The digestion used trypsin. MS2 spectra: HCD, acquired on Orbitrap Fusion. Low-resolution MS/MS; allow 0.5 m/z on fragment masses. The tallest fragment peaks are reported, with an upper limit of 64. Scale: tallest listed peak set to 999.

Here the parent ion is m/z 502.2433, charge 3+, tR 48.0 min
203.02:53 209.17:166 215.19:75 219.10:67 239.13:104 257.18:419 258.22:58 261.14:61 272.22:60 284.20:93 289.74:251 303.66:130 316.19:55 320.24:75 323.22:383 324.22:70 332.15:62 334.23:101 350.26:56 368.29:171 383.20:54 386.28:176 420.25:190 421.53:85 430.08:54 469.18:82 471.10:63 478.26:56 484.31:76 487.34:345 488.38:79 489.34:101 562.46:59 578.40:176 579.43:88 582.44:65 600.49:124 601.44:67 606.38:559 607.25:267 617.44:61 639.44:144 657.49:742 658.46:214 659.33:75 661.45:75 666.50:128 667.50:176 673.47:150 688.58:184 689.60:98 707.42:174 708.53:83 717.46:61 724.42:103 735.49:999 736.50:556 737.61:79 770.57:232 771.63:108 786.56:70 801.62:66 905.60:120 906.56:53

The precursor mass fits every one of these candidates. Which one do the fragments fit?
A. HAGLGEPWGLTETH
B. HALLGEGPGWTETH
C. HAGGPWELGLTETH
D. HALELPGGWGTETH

Option C, HAGGPWELGLTETH. Matched b and y fragment ions: 10 for A, 5 for B, 14 for C and 7 for D.

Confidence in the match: almost certain
Annotated peaks: {"b2": 209.17, "y2-18": 239.13, "y2": 257.18, "b6^2": 303.66, "b4": 323.22, "b7^2 or y3-18": 368.29, "y3": 386.28, "b5": 420.25, "y4": 487.34, "y4+i": 488.38, "a6": 578.40, "y5-18": 582.44, "y5": 600.49, "b6": 606.38, "b6+i": 607.25, "y6-18": 639.44, "y6": 657.49, "y6+i": 658.46, "b13-18^2": 666.50, "b7-18": 717.46, "b7": 735.49, "b7+i": 736.50, "y7": 770.57, "y7+i": 771.63, "b9": 905.60, "b9+i": 906.56}